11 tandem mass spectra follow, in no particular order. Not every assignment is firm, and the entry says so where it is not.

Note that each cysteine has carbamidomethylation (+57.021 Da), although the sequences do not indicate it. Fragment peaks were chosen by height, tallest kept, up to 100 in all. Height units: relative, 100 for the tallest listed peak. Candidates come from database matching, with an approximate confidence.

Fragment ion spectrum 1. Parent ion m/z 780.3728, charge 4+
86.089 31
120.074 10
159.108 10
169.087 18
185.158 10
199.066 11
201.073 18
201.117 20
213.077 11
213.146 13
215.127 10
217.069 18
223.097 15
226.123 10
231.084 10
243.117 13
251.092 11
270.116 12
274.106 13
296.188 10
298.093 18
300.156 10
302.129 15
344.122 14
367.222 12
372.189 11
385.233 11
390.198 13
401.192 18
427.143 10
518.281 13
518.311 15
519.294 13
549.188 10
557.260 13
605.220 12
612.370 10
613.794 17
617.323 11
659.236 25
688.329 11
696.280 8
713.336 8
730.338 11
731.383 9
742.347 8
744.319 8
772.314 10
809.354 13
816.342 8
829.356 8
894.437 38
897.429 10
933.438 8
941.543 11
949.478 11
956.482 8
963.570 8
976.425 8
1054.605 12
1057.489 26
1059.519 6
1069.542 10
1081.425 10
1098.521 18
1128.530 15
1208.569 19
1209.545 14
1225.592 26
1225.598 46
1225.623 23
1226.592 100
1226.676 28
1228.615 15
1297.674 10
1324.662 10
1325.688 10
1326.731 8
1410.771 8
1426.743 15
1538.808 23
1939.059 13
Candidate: EDAESYLGESVTEAVITVPAYFNDSQRK, probability 0.90
Theoretical neutral mass: 3117.4779 Da; Order not fixed by the main ion series: E1-S10, V11-V15, I16-T17, F22-D24, S25-K28
What each peak is: 427.143 = b4-H2O | 518.311 = y4 | 730.338 = y6-NH3 | 894.437 = y7 | 1057.489 = y8 | 1081.425 = b10 | 1128.530 = y9 | 1208.569 = y10-NH3 | 1225.598 = y10 | 1324.662 = y11 | 1538.808 = y13

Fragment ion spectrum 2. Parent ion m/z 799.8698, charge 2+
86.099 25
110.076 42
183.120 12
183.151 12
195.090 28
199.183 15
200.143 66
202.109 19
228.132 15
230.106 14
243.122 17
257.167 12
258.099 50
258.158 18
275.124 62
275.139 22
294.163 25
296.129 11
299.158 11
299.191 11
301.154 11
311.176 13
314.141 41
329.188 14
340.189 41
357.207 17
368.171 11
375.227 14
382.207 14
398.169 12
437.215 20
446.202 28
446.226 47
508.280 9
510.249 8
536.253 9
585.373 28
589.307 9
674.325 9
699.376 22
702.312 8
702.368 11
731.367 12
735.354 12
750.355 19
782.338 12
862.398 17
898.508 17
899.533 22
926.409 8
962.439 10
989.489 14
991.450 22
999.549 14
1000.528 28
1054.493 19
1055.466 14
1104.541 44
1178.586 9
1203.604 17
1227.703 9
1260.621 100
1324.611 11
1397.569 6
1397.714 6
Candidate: HHGVIETSLDM[Oxidation]GMR, probability 0.35 / HHGVIETSLDMGM[Oxidation]R, probability 0.25 / something else, probability 0.40
Too few site-determining ions to place the modification firmly.
What each peak is (first sequence): 275.124 = b2 | 314.141 = b3-H2O | 674.325 = y6-CH4SO | 926.409 = y8 | 991.450 = y9-CH4SO | 1055.466 = y9 | 1104.541 = y10-CH4SO | 1203.604 = y11-CH4SO | 1260.621 = y12-CH4SO | 1324.611 = y12

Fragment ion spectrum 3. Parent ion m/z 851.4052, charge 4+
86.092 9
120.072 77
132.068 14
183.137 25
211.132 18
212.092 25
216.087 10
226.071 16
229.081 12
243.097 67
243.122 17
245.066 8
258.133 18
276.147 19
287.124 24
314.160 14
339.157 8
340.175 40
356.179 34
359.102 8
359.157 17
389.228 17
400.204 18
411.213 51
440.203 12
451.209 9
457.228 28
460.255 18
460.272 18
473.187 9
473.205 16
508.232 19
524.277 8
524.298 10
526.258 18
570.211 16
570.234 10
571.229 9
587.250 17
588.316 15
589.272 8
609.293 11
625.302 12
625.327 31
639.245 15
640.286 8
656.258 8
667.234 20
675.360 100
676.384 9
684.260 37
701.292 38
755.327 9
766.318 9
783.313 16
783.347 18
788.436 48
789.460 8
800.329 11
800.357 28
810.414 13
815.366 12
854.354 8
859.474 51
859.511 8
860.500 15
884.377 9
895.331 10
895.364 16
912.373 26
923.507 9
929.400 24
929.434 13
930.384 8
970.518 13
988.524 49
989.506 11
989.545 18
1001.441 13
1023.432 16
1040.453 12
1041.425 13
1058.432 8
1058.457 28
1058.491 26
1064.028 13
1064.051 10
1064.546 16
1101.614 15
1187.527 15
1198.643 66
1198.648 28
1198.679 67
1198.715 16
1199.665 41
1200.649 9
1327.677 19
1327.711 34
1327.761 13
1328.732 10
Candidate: NQLTSVGDEGGFAPNFNNNVEPLEAISQAIEK, probability 0.90
Theoretical neutral mass: 3401.6375 Da; Order not fixed by the main ion series: N1-T4, S5-G10, F12-A13, P14-V20, S27-Q28, A29-K32
What each peak is: 359.157 = internal SVGD | 440.203 = b4-NH3 | 457.228 = b4 | 460.272 = y4 | 526.258 = b5-H2O | 587.250 = internal PNFNN | 625.327 = b6-H2O | 675.360 = y6 | 701.292 = internal PNFNNN | 788.436 = y7 | 859.474 = y8 | 970.518 = y9-H2O | 988.524 = y9 | 1001.441 = b10 | 1040.453 = b11-H2O | 1041.425 = b11-NH3 | 1058.491 = b11 | 1064.051 = y19++ | 1064.546 = y19++ isotope | 1101.614 = y10 | 1187.527 = b12-H2O | 1198.679 = y11 | 1327.711 = y12

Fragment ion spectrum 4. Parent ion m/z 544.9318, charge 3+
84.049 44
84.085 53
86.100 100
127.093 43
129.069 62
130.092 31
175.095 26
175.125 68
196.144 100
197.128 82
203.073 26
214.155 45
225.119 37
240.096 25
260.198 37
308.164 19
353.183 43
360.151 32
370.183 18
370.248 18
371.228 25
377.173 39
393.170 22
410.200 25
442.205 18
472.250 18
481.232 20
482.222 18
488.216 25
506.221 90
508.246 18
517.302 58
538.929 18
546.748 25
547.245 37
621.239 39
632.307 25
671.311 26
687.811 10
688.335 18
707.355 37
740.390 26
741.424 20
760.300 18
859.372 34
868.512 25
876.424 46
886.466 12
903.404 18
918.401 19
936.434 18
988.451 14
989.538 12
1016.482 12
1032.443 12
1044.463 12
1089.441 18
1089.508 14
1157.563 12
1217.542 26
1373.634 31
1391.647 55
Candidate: QIEGISEVRDESDR, probability 0.90
Theoretical neutral mass: 1631.7751 Da; Order not fixed by the main ion series: Q1-I2, E3-I5, S6-E7, V8-R9, S12-R14
What each peak is: 214.155 = a2 | 225.119 = b2-NH3 | 353.183 = b3-H2O | 360.151 = y3-NH3 | 377.173 = y3 | 410.200 = b4-H2O | 472.250 = internal SEVR | 488.216 = y4-H2O | 506.221 = y4 | 538.929 = parent-H2O+++ | 546.748 = y9++ | 621.239 = y5 | 687.811 = y12-NH3++ | 876.424 = y7 | 988.451 = y8-NH3 | 1373.634 = y12-H2O | 1391.647 = y12

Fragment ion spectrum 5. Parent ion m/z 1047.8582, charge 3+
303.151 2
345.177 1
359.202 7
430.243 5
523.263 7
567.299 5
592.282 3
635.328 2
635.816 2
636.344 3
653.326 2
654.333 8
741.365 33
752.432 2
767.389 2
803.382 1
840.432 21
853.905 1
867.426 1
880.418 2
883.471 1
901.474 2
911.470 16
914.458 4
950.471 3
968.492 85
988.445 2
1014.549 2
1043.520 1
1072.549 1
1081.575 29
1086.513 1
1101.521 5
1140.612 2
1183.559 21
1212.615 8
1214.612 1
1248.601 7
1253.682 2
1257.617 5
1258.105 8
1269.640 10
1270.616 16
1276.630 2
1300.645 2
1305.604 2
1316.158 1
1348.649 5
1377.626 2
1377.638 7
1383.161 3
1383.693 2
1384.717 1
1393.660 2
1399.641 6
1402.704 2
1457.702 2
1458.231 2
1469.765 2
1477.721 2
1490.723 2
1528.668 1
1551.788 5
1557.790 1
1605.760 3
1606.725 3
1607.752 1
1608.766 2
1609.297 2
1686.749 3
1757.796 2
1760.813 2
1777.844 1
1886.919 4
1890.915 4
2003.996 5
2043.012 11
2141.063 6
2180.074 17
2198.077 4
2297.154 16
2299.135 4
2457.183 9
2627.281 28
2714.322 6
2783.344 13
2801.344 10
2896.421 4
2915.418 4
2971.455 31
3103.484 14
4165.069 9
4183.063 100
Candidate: ALALGASSVMIGSLLAGTEESPGDFMIYQGR, probability 0.90
Theoretical neutral mass: 3140.5522 Da; Order not fixed by the main ion series: A1-M10, G12-L15, G17-T18, E20-S21, G23-D24, Y28-R31
What each peak is: 523.263 = y4 | 592.282 = y10++ | 636.344 = y5 | 752.432 = b9-H2O | 767.389 = y6 | 883.471 = b10-H2O | 901.474 = b10 | 914.458 = y7 | 1014.549 = b11 | 1086.513 = y9 | 1140.612 = b13-H2O | 1183.559 = y10 | 1253.682 = b14-H2O | 1270.616 = y24-H2O++ | 1399.641 = y12 | 1528.668 = y13 | 1686.749 = y15 | 1757.796 = y16 | 2627.281 = y25-H2O

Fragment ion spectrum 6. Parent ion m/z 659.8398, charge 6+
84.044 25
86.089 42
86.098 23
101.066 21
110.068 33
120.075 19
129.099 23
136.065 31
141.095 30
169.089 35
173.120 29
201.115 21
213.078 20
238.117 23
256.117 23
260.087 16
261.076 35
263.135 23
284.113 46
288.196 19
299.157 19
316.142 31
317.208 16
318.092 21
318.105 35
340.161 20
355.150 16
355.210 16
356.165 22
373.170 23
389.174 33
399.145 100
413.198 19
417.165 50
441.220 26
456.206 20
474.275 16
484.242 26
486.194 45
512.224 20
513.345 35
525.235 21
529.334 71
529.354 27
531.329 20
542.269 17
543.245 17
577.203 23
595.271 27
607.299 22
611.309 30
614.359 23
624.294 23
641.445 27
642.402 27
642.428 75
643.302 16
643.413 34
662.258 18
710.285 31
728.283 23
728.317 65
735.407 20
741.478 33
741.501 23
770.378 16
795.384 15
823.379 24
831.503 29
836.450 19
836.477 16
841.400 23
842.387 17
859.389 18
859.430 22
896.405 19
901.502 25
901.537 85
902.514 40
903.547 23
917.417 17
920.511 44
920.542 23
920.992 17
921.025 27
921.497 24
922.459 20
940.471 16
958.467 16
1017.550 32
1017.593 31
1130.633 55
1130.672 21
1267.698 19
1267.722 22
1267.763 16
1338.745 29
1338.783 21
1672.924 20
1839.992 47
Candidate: NGSITSVQAVYVPADDLTDPAPASVFAHLDATTVLNRK, probability 0.60 / something else, probability 0.40
What each peak is: 84.044 = immonium Q-NH3 | 86.098 = immonium L/I | 456.206 = b5-NH3 | 543.245 = b6-NH3 | 770.378 = b8-NH3 | 831.503 = y7 | 836.450 = y15++ | 841.400 = b9-NH3 | 920.511 = y17++ | 940.471 = b10-NH3 | 1017.550 = y9 | 1130.672 = y10 | 1267.722 = y11 | 1338.745 = y12 | 1839.992 = y17

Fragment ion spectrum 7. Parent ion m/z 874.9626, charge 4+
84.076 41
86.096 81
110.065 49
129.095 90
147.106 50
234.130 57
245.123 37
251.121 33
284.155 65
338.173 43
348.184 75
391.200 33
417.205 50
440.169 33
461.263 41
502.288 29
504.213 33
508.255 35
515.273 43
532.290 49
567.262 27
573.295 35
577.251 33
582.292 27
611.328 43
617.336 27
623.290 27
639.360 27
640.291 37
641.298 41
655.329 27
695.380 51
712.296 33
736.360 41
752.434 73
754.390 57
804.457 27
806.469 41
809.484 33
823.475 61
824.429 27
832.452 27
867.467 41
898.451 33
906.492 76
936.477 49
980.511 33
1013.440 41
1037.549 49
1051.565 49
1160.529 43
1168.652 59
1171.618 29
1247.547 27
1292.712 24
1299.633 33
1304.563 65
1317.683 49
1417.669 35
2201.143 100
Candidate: STLLSHLATMLKPDSGTISLLEHQDIYALNSK, probability 0.85 / something else, probability 0.15
Theoretical neutral mass: 3495.8283 Da; Order not fixed by the main ion series: S1-S5, T9-L11, P13-S19, L20-H23, Q24-I26, Y27-A28, N30-K32
What each peak is: 86.096 = immonium L/I | 284.155 = b3-H2O | 348.184 = y3 | 461.263 = y4 | 502.288 = b5 | 508.255 = internal LEHQ | 515.273 = y13+++ | 639.360 = b6 | 695.380 = y6 | 752.434 = b7 | 823.475 = b8 | 906.492 = b9-H2O | 1037.549 = b10-H2O | 1051.565 = y9 | 1168.652 = b11 | 1299.633 = y11-H2O | 2201.143 = y20

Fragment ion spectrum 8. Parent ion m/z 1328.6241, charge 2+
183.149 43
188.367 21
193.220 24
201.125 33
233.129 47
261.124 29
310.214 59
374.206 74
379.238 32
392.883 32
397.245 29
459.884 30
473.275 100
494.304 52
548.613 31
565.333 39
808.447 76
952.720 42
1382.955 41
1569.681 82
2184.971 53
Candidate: YPIVSIEDGLSEDDWEGWAFLSK, probability 0.90
Theoretical neutral mass: 2655.2381 Da; Order not fixed by the main ion series: Y1-P2, S5-L10, S11-W18, A19-K23
What each peak is: 201.125 = internal SI | 233.129 = a2 | 261.124 = b2 | 310.214 = internal PIV | 374.206 = b3 | 397.245 = internal PIVS | 473.275 = b4 | 565.333 = y5 | 1569.681 = y13

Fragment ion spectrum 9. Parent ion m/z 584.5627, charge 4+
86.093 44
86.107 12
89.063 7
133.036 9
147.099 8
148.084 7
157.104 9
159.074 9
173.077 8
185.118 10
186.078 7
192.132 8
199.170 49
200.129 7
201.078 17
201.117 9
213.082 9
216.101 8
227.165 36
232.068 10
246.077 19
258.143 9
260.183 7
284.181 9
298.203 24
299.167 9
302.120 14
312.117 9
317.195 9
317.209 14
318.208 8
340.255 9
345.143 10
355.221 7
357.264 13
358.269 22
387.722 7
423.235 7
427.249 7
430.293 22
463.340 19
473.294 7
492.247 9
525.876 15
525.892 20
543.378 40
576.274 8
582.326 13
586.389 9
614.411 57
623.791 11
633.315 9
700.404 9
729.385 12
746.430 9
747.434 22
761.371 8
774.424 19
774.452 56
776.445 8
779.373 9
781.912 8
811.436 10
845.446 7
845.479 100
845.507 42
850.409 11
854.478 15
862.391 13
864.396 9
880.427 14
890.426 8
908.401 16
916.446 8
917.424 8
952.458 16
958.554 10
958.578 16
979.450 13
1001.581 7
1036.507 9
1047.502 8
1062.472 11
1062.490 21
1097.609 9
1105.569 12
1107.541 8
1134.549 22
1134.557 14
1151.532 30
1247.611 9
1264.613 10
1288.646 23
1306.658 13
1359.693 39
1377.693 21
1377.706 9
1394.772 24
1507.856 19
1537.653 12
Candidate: IIAETGAGQHGVATAIACALLGLK, probability 0.90
Theoretical neutral mass: 2334.2730 Da; Order not fixed by the main ion series: I1-A3, T5-V12, A13-T14, G22-K24
What each peak is: 86.093 = immonium L/I | 298.203 = b3 | 317.209 = y3 | 387.722 = y7++ | 427.249 = b4 | 430.293 = y4 | 543.378 = y5 | 614.411 = y6 | 774.452 = y7 | 845.479 = y8 | 958.578 = y9 | 1134.557 = b12 | 1288.646 = b14-H2O | 1306.658 = b14 | 1359.693 = b15-H2O | 1377.706 = b15

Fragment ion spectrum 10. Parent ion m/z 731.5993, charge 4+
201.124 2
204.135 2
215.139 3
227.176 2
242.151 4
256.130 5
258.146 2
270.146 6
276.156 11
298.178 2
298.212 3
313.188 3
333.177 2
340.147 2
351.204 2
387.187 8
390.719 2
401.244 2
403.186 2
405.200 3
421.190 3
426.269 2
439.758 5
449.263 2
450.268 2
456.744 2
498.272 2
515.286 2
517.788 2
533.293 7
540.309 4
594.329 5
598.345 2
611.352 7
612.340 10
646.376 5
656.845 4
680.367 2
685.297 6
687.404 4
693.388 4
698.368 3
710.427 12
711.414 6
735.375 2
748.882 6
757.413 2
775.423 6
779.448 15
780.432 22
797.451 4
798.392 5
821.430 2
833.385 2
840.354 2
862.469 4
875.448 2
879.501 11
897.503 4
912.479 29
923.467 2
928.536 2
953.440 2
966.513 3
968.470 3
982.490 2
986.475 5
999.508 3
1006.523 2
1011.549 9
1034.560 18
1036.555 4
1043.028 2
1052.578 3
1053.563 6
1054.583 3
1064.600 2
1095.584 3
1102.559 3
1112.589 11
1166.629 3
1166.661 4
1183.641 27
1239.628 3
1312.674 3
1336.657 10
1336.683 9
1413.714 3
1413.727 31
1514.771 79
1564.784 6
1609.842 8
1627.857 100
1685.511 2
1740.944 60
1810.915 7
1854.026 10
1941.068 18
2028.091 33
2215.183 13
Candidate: DTGGSQFFLCFVDLPHLDGEHTVFGK, probability 0.90
Theoretical neutral mass: 2922.3647 Da; Order not fixed by the main ion series: D1-F8, F11-V12, D13-L14, L17-T22, G25-K26
What each peak is: 204.135 = y2 | 351.204 = y3 | 450.268 = y4 | 840.354 = b8 | 953.440 = b9 | 1102.559 = y10 | 1239.628 = y11 | 1336.657 = y12 | 1564.784 = y14 | 1810.915 = y16
Probable second peptide in the scan: IALQNAVSVSSLLLTTEATVHEIKEEK (4+, m/z 731.66): 276.156 = y2 | 298.212 = b3 | 405.200 = y3 | 426.269 = b4 | 533.293 = y4 | 611.352 = b6 | 646.376 = y5 | 710.427 = b7 | 775.423 = y6 | 797.451 = b8 | 912.479 = y7 | 1011.549 = y8 | 1183.641 = y10 | 1312.674 = y11 | 1413.727 = y12 | 1514.771 = y13 | 1627.857 = y14 | 1740.944 = y15 | 1854.026 = y16 | 1941.068 = y17 | 2028.091 = y18

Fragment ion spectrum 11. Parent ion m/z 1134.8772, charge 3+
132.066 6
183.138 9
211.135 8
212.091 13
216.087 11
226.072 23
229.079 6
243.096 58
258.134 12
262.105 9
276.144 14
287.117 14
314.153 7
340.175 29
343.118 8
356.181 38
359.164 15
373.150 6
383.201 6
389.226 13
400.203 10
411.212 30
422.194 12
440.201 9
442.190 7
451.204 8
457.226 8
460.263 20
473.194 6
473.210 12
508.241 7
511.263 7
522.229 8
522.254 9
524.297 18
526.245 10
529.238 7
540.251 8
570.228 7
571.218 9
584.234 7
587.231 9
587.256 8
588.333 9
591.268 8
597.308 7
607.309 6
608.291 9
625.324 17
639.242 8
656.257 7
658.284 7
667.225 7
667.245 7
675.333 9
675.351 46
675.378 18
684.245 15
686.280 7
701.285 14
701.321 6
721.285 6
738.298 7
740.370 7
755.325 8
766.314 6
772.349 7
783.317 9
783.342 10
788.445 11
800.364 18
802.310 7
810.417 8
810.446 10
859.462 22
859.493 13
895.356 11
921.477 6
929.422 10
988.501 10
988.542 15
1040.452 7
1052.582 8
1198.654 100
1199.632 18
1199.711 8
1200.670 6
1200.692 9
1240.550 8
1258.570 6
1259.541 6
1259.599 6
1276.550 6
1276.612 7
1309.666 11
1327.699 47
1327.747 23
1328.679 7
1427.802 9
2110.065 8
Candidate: NQLTSVGDEGGFAPNFNNNVEPLEAISQAIEK, probability 0.60 / something else, probability 0.40
What each peak is: 473.210 = internal PNFN | 587.256 = internal PNFNN | 588.333 = y5 | 625.324 = b6-H2O | 675.378 = y6 | 788.445 = y7 | 859.493 = y8 | 988.542 = y9 | 1040.452 = b11-H2O | 1198.654 = y11 | 1258.570 = b13-H2O | 1259.541 = b13-NH3 | 1327.699 = y12 | 2110.065 = y19-NH3

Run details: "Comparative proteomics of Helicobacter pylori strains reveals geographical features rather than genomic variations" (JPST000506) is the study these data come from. Protein cleavage by trypsin.